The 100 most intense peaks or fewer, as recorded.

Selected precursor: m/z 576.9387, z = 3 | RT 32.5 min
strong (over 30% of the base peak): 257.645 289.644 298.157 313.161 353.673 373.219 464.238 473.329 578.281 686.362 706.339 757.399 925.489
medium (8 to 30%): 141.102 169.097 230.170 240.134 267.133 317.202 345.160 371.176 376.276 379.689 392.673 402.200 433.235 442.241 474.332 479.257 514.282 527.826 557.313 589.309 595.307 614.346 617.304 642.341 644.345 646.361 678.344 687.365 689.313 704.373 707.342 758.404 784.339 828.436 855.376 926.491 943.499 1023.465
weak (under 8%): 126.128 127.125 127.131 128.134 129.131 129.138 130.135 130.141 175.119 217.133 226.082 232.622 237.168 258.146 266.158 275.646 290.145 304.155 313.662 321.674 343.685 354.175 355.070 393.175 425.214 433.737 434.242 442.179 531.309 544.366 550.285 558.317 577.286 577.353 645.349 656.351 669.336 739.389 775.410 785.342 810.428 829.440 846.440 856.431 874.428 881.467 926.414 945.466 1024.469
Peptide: (+229.16)-SM(+15.99)NQPAAPFS(+79.97)PTR
Reliability: very strong
Modifications: a TMT 6/10/11-plex tag on the N-terminus, oxidation on M2 and phosphorylation on S10
Theoretical neutral mass: 1727.7905 Da
Precursor mass error: +2.2 ppm
Explained intensity: 53%
Backbone bonds with an ion: 8 of 12
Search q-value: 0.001
Organism: Mus musculus
Precursor neutral mass: 1727.794 Da
Order not fixed by the main ion series: N3-Q4, P8-S10, P11-T12
Assignments: 126.128 (reporter ion), 127.125 (reporter ion), 127.131 (reporter ion), 128.134 (reporter ion), 129.131 (reporter ion), 129.138 (reporter ion), 130.135 (reporter ion), 130.141 (reporter ion), 141.102 (internal-PA-CO), 169.097 (internal-PA), 175.119 (y1), 230.170 (whole tag), 240.134 (internal-PAA), 317.202 (b1), 343.685 (y6-H3PO4(2+)), 373.219 (y3), 392.673 (y6(2+)), 393.175 (y6(2+) isotope), 442.241 (y4-H3PO4), 464.238 (b2), 514.282 (b3-CH4SO), 550.285 (a3), 589.309 (y5-H3PO4), 642.341 (b4-CH4SO), 678.344 (a4), 686.362 (y6-H3PO4), 687.365 (y6-H3PO4 isotope), 689.313 (b4-NH3), 706.339 (b4), 707.342 (b4 isotope), 739.389 (b5-CH4SO), 757.399 (y7-H3PO4), 758.404 (y7-H3PO4 isotope), 784.339 (y6), 785.342 (y6 isotope), 810.428 (b6-CH4SO), 828.436 (y8-H3PO4), 829.440 (y8-H3PO4 isotope), 846.440 (a6), 855.376 (y7), 874.428 (b6), 881.467 (b7-CH4SO), 925.489 (y9-H3PO4), 926.414 (y8), 926.491 (y9-H3PO4 isotope), 945.466 (b7), 1023.465 (y9), 1024.469 (y9 isotope)

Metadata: The biological material was derived from Mus musculus. Sample details: strain: C57BL/6J; material: quadriceps muscle; extract: TiO2 phosphopeptide enrichment (acetyl-lysine flow-through); sex: male; mixed groups: young, aged, aged + Corylin, pooled reference. Enzyme used for proteolysis: trypsin. The measurements were made on Orbitrap Fusion Lumos.